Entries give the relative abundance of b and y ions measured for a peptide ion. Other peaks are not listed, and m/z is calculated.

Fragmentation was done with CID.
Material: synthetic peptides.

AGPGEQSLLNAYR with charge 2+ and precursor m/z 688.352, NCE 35
- 338.182[5%] [y2]
- 409.219[5%] [y3]
- 412.183[5%] [b5]
- 523.262[13%] [y4]
- 540.241[3%] [b6]
- 547.285[1%] [y9(2+)]
- 575.796[1%] [y10(2+)]
- 624.323[100%] [y11(2+)]
- 627.273[3%] [b7]
- 636.346[14%] [y5]
- 652.833[14%] [y12(2+)]
- 740.357[5%] [b8]
- 749.430[8%] [y6]
- 836.462[17%] [y7]
- 853.441[5%] [b9]
- 964.521[15%] [y8]
- 967.484[3%] [b10]
- 1038.521[2%] [b11]
- 1093.564[3%] [y9]
- 1150.585[2%] [y10]
- 1201.585[3%] [b12]

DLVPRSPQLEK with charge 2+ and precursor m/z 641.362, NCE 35
- 229.118[18%] [b2]
- 276.155[6%] [y2]
- 328.187[4%] [b3]
- 389.239[7%] [y3]
- 447.246[1%] [b8(2+)]
- 477.772[75%] [y8(2+)]
- 503.788[2%] [b9(2+)]
- 517.298[5%] [y4]
- 527.306[28%] [y9(2+)]
- 568.309[2%] [b10(2+)]
- 581.341[5%] [b5]
- 583.848[100%] [y10(2+)]
- 614.351[6%] [y5]
- 668.373[4%] [b6]
- 701.383[6%] [y6]
- 857.484[3%] [y7]
- 893.484[19%] [b8]
- 954.537[83%] [y8]
- 1006.568[26%] [b9]
- 1053.605[6%] [y9]
- 1135.611[33%] [b10]

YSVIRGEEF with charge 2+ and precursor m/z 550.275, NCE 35
- 166.086[39%] [y1]
- 251.103[30%] [b2]
- 295.129[17%] [y2]
- 350.171[9%] [b3]
- 403.214[8%] [b7(2+)]
- 424.171[4%] [y3]
- 425.227[12%] [y7(2+)]
- 463.255[13%] [b4]
- 467.735[99%] [b8(2+)]
- 468.743[4%] [y8(2+)]
- 481.193[9%] [y4]
- 619.356[39%] [b5]
- 637.294[37%] [y5]
- 676.378[4%] [b6]
- 750.378[59%] [y6]
- 805.420[54%] [b7]
- 849.446[76%] [y7]
- 934.463[100%] [b8]
- 936.479[22%] [y8]

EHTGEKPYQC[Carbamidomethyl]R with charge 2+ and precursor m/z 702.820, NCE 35
- 267.109[10%] [b2]
- 335.150[2%] [y2]
- 368.156[2%] [b3]
- 425.178[1%] [b4]
- 463.208[2%] [y3]
- 490.735[3%] [y7(2+)]
- 519.245[3%] [y8(2+)]
- 554.221[14%] [b5]
- 569.769[33%] [y9(2+)]
- 626.271[6%] [y4]
- 638.299[51%] [y10(2+)]
- 682.315[19%] [b6]
- 723.324[100%] [y5]
- 851.419[39%] [y6]
- 942.432[2%] [b8]
- 980.462[8%] [y7]
- 1037.483[28%] [y8]
- 1070.490[1%] [b9]
- 1138.531[20%] [y9]
- 1230.521[4%] [b10]

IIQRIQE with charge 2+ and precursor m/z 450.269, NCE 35
- 148.060[8%] [y1]
- 227.175[30%] [b2]
- 276.119[7%] [y2]
- 337.185[3%] [y5(2+)]
- 355.234[8%] [b3]
- 376.742[29%] [b6(2+)]
- 389.203[6%] [y3]
- 393.727[9%] [y6(2+)]
- 511.335[5%] [b4]
- 545.304[13%] [y4]
- 624.419[17%] [b5]
- 673.363[100%] [y5]
- 752.478[25%] [b6]
- 786.447[4%] [y6]

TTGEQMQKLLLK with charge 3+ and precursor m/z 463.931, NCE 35
- 203.103[12%] [b2]
- 437.283[2%] [y7(2+)]
- 452.713[4%] [b8(2+)]
- 501.312[2%] [y8(2+)]
- 565.834[2%] [y9(2+)]
- 594.344[100%] [y10(2+)]
- 644.868[20%] [y11(2+)]

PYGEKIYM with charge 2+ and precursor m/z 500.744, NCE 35
- 150.058[5%] [y1]
- 261.123[21%] [b2]
- 313.122[26%] [y2]
- 318.145[3%] [b3]
- 370.686[3%] [y6(2+)]
- 426.206[38%] [y3]
- 447.187[7%] [b4]
- 452.218[2%] [y7(2+)]
- 554.301[5%] [y4]
- 575.282[9%] [b5]
- 683.343[2%] [y5]
- 688.366[21%] [b6]
- 740.365[100%] [y6]
- 851.430[25%] [b7]
- 903.428[25%] [y7]

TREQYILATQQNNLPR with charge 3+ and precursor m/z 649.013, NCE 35
- 272.172[32%] [y2]
- 371.204[1%] [y6(2+)]
- 385.256[10%] [y3]
- 387.199[1%] [b3]
- 396.206[2%] [b6(2+)]
- 435.233[2%] [y7(2+)]
- 452.748[5%] [b7(2+)]
- 485.757[6%] [y8(2+)]
- 488.267[8%] [b8(2+)]
- 499.299[4%] [y4]
- 521.275[4%] [y9(2+)]
- 538.790[8%] [b9(2+)]
- 577.817[2%] [y10(2+)]
- 602.820[9%] [b10(2+)]
- 613.342[14%] [y5]
- 634.359[3%] [y11(2+)]
- 666.849[8%] [b11(2+)]
- 678.321[4%] [b5]
- 715.891[2%] [y12(2+)]
- 723.870[9%] [b12(2+)]
- 741.400[14%] [y6]
- 780.892[21%] [b13(2+)]
- 791.405[9%] [b6]
- 837.434[100%] [b14(2+)]
- 869.459[5%] [y7]
- 885.960[3%] [b15(2+)]
- 904.489[10%] [b7]
- 970.506[5%] [y8]
- 975.526[7%] [b8]
- 1041.544[2%] [y9]
- 1076.573[2%] [b9]

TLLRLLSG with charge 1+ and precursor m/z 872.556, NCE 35
- 276.155[3%] [y3]
- 328.223[14%] [b3]
- 484.324[100%] [b4]
- 545.341[23%] [y5]
- 597.408[42%] [b5]
- 658.425[18%] [y6]
- 710.492[46%] [b6]
- 771.509[20%] [y7]
- 797.524[61%] [b7]

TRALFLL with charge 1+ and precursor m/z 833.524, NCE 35
- 258.156[8%] [b2]
- 329.193[8%] [b3]
- 442.277[11%] [b4]
- 505.338[1%] [y4]
- 589.346[31%] [b5]
- 702.430[100%] [b6]
- 732.477[13%] [y6]

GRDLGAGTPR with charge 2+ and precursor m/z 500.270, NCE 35
- 175.119[20%] [y1]
- 214.130[22%] [b2]
- 250.135[5%] [b5(2+)]
- 272.172[37%] [y2]
- 285.653[2%] [b6(2+)]
- 314.164[3%] [b7(2+)]
- 329.157[63%] [b3]
- 336.195[8%] [y7(2+)]
- 373.219[12%] [y3]
- 393.709[3%] [y8(2+)]
- 413.214[12%] [b9(2+)]
- 430.241[30%] [y4]
- 442.241[12%] [b4]
- 471.759[22%] [y9(2+)]
- 558.299[82%] [y6]
- 570.299[22%] [b6]
- 627.321[20%] [b7]
- 671.383[100%] [y7]
- 728.369[62%] [b8]
- 786.410[67%] [y8]
- 825.421[13%] [b9]

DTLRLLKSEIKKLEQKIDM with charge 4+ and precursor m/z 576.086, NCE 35
- 217.082[4%] [b2]
- 265.085[5%] [y2]
- 438.728[4%] [y7(2+)]
- 464.285[7%] [b8(2+)]
- 475.964[26%] [b12(3+)]
- 486.267[7%] [b4]
- 487.938[36%] [y12(3+)]
- 502.776[14%] [y8(2+)]
- 506.264[5%] [y4]
- 513.659[12%] [b13(3+)]
- 528.806[7%] [b9(2+)]
- 530.636[11%] [y13(3+)]
- 556.673[19%] [b14(3+)]
- 566.823[4%] [y9(2+)]
- 568.331[1%] [y14(3+)]
- 585.348[1%] [b10(2+)]
- 599.351[22%] [b5]
- 606.025[3%] [y15(3+)]
- 623.365[16%] [y10(2+)]
- 634.323[8%] [y5]
- 642.058[28%] [b16(3+)]
- 649.396[20%] [b11(2+)]
- 658.059[7%] [y16(3+)]
- 679.753[55%] [b17(3+)]
- 687.887[14%] [y11(2+)]
- 695.754[19%] [y17(3+)]
- 712.435[59%] [b6]
- 713.443[31%] [b12(2+)]
- 718.095[100%] [b18(3+)]
- 729.436[5%] [y18(3+)]
- 731.403[66%] [y12(2+)]
- 763.365[7%] [y6]
- 769.985[3%] [b13(2+)]
- 795.450[15%] [y13(2+)]
- 834.506[3%] [b14(2+)]
- 840.530[22%] [b7]
- 876.450[8%] [y7]
- 898.536[4%] [b15(2+)]
- 962.583[1%] [b16(2+)]
- 1004.544[3%] [y8]
- 1056.605[1%] [b9]

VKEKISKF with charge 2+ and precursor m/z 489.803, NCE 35
- 166.086[4%] [y1]
- 228.171[16%] [b2]
- 294.181[4%] [y2]
- 357.213[20%] [b3]
- 376.221[1%] [y6(2+)]
- 381.213[12%] [y3]
- 407.263[100%] [b7(2+)]
- 440.269[46%] [y7(2+)]
- 494.297[1%] [y4]
- 598.392[8%] [b5]
- 622.392[15%] [y5]
- 685.424[7%] [b6]
- 751.435[64%] [y6]
- 813.519[9%] [b7]
- 879.530[2%] [y7]

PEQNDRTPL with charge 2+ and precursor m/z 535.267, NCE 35
- 227.103[44%] [b2]
- 229.155[67%] [y2]
- 243.655[4%] [y4(2+)]
- 330.202[12%] [y3]
- 355.161[25%] [b3]
- 358.190[1%] [y6(2+)]
- 370.670[2%] [b6(2+)]
- 421.194[13%] [b7(2+)]
- 422.220[10%] [y7(2+)]
- 469.204[46%] [b4]
- 486.303[49%] [y4]
- 486.741[17%] [y8(2+)]
- 584.231[40%] [b5]
- 601.330[18%] [y5]
- 715.373[52%] [y6]
- 740.332[12%] [b6]
- 841.380[80%] [b7]
- 843.432[100%] [y7]
- 972.474[18%] [y8]